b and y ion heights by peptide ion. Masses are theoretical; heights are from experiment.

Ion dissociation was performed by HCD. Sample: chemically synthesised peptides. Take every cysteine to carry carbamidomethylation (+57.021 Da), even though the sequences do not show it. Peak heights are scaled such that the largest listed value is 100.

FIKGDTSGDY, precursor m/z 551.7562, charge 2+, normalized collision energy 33
182.081  100 y1
261.160  10 b2
297.108  26 y2
354.130  2 y3
389.255  2 b3
441.162  2 y4
446.276  5 b4
461.219  3 b9^2
542.209  3 y5
561.303  10 b5
662.351  4 b6
749.383  6 b7
806.404  8 b8
842.353  39 y8
921.431  43 b9
955.437  8 y9

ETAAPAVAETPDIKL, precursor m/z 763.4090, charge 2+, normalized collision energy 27
231.098  10 b2
260.197  19 y2
302.135  64 b3
373.172  31 b4
373.281  13 y3
470.225  2 b5
541.262  3 b6
577.327  53 y11^2
585.361  26 y5
612.845  7 y12^2
640.330  6 b7
686.408  11 y6
711.367  2 b8
815.451  8 y7
886.488  29 y8
941.457  1 b10
985.556  13 y9
1056.594  7 y10
1153.646  100 y11
1224.683  7 y12
1295.721  6 y13

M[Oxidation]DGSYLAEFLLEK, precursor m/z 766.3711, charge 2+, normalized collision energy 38
147.113  31 y1
263.070  100 b2
276.155  37 y2
320.091  28 b3
389.239  63 y3
407.123  21 b4
502.324  40 y4
570.186  1 b5
649.392  33 y5
778.435  24 y6
849.472  52 y7
883.350  4 b8
962.556  29 y8
1125.619  13 y9
1212.651  4 y10
1269.672  4 y11
1384.699  2 y12

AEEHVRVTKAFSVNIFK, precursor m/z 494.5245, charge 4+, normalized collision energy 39
147.113  87 y1
201.087  41 b2
204.136  5 y3^2
261.158  6 y4^2
294.181  100 y2
330.130  2 b3
361.683  5 b6^2
407.265  17 y3
411.217  3 b7^2
427.742  2 y7^2
467.188  8 b4
503.636  1 y13^3
521.308  38 y4
523.611  2 b14^3
525.788  17 b9^2
527.308  2 y9^2
549.323  9 y14^3
561.307  16 b10^2
592.337  5 y15^3
620.377  19 y5
634.841  4 b11^2
635.351  4 y16^3
707.409  26 y6
727.891  4 b13^2
754.951  4 y13^2
784.913  4 b14^2
821.426  3 b7
854.477  11 y7
922.474  4 b8
925.514  8 y8
1050.569  4 b9
1121.606  2 b10

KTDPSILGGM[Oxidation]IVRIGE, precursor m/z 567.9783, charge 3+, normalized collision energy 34
148.060  38 y1
205.082  15 y2
230.150  5 b2
318.166  5 y3
343.713  3 y6^2
345.177  23 b3
378.219  2 b7^2
406.729  5 b8^2
417.231  6 y7^2
435.240  4 b9^2
474.267  46 y4
508.758  3 b10^2
529.262  29 b5
530.795  3 y10^2
573.336  100 y5
642.346  92 b6
686.420  80 y6
692.884  10 b13^2
755.430  19 b7
777.937  3 b15^2
812.451  5 b8
833.455  10 y7
869.473  28 b9
890.476  10 y8
947.498  42 y9
1016.508  11 b10
1060.582  5 y10

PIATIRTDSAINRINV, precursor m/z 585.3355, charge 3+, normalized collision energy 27
211.144  16 b2
282.181  4 b3
434.748  2 b8^2
513.783  2 b10^2
615.357  4 y5
629.847  1 y11^2
686.389  3 y12^2
728.441  3 y6
736.913  12 y13^2
772.431  100 y14^2
818.960  1 b15^2
828.973  24 y15^2
886.510  3 y8

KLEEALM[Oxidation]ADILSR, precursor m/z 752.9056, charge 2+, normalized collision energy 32
175.119  36 y1
242.186  38 b2
262.151  26 y2
371.229  28 b3
375.235  23 y3
411.213  3 y7^2
467.755  3 y8^2
488.319  100 y4
500.271  21 b4
571.309  33 b5
603.346  28 y5
674.383  67 y6
684.393  28 b6
821.419  56 y7
831.428  8 b7
902.465  5 b8
934.503  49 y8
1005.540  46 y9
1017.492  15 b9
1130.576  8 b10
1134.582  36 y10
1243.660  5 b11
1263.625  64 y11
1376.709  31 y12

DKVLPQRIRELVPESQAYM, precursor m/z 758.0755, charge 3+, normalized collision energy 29
150.058  19 y1
244.129  3 b2
313.122  36 y2
343.198  2 b3
384.159  3 y3
456.282  2 b4
618.365  1 b10^2
674.907  3 b11^2
724.441  20 b12^2
825.345  3 y7
837.494  14 b7
881.005  12 b15^2
908.972  5 y15^2
945.034  37 b16^2
965.514  6 y16^2
980.552  100 b17^2
1015.049  7 y17^2
1062.084  18 b18^2

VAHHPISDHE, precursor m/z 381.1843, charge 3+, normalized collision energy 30
171.113  13 b2
285.119  45 y2
308.172  35 b3
349.161  30 y6^2
417.691  24 y7^2
445.231  14 b4
486.220  12 y8^2
487.178  50 y4
521.739  18 y9^2
600.262  29 y5
697.315  100 y6
834.374  17 y7

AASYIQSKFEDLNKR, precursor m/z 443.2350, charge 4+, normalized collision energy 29
143.081  36 b2
175.119  11 y1
209.132  1 y3^2
230.114  3 b3
265.674  11 y4^2
303.214  4 y2
323.188  7 y5^2
387.709  2 y6^2
417.257  11 y3
422.226  5 y10^3
459.921  29 y11^3
461.243  10 y7^2
514.275  18 y12^3
525.291  12 y8^2
530.341  14 y4
543.286  25 y13^3
566.965  5 y14^3
568.807  51 y9^2
632.836  62 y10^2
645.368  13 y5
689.378  100 y11^2
770.910  15 y12^2
774.410  12 y6
814.426  7 y13^2
921.479  19 y7
1049.574  4 y8
1136.606  9 y9

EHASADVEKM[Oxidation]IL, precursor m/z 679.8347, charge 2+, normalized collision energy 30
132.102  16 y1
245.186  15 y2
267.109  100 b2
338.146  45 b3
392.221  13 y3
425.178  17 b4
520.316  18 y4
557.745  30 b10^2
611.242  16 b6
614.287  37 b11^2
615.313  26 y11^2
710.310  25 b7
839.353  30 b8
863.454  16 y7
967.448  51 b9
1021.523  30 y9
1092.561  28 y10

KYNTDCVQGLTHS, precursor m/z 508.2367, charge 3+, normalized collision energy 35
106.050  12 y1
136.074  8 Imm-Y
229.124  2 y4^2
243.109  78 y2
257.635  2 y5^2
292.166  7 b2
311.645  11 b5^2
321.664  3 y6^2
344.156  48 y3
391.661  5 b6^2
406.208  11 b3
451.213  1 y8^2
457.241  12 y4
507.256  13 b4
514.262  100 y5
559.251  3 y10^2
622.283  68 b5
642.321  26 y6
741.389  6 y7
782.314  65 b6
881.382  15 b7
901.420  1 y8

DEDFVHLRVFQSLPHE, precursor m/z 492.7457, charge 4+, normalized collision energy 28
148.060  6 y1
191.590  1 y3^2
245.077  15 b2
285.119  6 y2
360.104  2 b3
382.172  39 y3
454.914  11 y11^3
462.898  1 b11^3
487.937  14 y12^3
495.256  2 y4
536.960  19 y13^3
556.796  5 y9^2
575.302  100 y14^3
582.288  8 y5
613.338  16 y10^2
618.316  17 y15^3
681.867  23 y11^2
693.844  2 b11^2
731.402  9 y12^2
737.360  5 b12^2